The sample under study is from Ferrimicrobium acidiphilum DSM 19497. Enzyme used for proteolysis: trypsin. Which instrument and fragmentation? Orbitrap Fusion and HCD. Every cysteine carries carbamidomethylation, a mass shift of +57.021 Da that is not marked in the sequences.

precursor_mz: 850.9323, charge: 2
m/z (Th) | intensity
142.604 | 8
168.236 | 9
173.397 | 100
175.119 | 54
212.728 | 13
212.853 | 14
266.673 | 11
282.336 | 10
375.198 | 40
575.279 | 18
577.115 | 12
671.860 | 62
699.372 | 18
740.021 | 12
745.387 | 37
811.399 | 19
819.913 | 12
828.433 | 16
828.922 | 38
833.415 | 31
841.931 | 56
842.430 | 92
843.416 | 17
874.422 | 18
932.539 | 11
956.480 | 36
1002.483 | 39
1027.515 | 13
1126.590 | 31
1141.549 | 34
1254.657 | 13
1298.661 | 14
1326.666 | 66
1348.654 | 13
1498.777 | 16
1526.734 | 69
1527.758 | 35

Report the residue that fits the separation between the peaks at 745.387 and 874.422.
That is a gap of 129.035, so it matches glutamate (E) (residue mass 129.043).

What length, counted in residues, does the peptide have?
16 residues in total.

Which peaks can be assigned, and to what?
y1 175.119
y3 375.198
y5 575.279
y7 745.387
y8 874.422
y9 1002.483
y12²⁺ 671.860
b7 699.372
b9 956.480
b10 1027.515
b11 1126.590
b13 1326.666
b15 1526.734
y10-NH3 1141.549
y11-NH3 1254.657
a13 1298.661
p-H2O²⁺ 841.931
p-NH3²⁺ 842.430

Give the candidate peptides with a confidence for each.
ATGEALRQEAVAEAQ[Deamidated]R
Confidence: very strong
Other possibilities: none

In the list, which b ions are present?
b7, b9, b10, b11, b13 and b15.

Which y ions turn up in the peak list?
y1, y3, y5, y7, y8, y9 and y12.